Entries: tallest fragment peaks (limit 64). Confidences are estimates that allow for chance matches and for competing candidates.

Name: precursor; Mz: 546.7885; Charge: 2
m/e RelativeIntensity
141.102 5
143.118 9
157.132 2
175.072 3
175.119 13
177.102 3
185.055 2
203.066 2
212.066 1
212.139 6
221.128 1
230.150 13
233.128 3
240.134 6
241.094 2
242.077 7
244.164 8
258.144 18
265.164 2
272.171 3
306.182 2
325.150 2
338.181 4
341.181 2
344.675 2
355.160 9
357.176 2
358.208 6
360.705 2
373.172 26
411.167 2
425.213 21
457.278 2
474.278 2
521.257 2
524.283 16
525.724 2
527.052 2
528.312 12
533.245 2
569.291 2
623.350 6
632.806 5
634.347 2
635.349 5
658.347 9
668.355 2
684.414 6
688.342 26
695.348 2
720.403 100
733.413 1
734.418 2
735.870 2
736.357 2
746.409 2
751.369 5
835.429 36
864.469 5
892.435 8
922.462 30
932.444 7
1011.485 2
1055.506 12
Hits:
- [Acetyl]-KSDPVVSYR | 98%
Elemental formula: C48H77N13O16
Error: +1.2 ppm
Share of listed intensity explained: 62%
Species: Homo sapiens
Neutral mass: 1091.562 Da
Order not fixed by the main ion series: none
Marked peaks: 143.12 (a1) | 175.12 (y1) | 230.15 (a2) | 240.13 (b2-H2O) | 258.14 (b2) | 338.18 (y2) | 355.16 (b3-H2O) | 360.71 (y6^2+) | 373.17 (b3) | 425.21 (y3) | 524.28 (y4) | 569.29 (b5) | 623.35 (y5) | 668.36 (b6) | 720.40 (y6) | 835.43 (y7) | 922.46 (y8)
Looks chimeric with: DSGFC[Carbamidomethyl]AVNPK [z=2] - 203.07 (b2) | 244.16 (y2) | 358.21 (y3) | 457.28 (y4) | 528.31 (y5) | 688.34 (y6) | 892.44 (y8)

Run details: Taxonomy: Homo sapiens. Sample details: run type: fraction series; strain: Jurkat; material: cell lysate; extract: ubiquitinated peptides (COFRADIC enrichment); method: Q Exactive. The digest was prepared with trypsin. The method of fragmentation was HCD.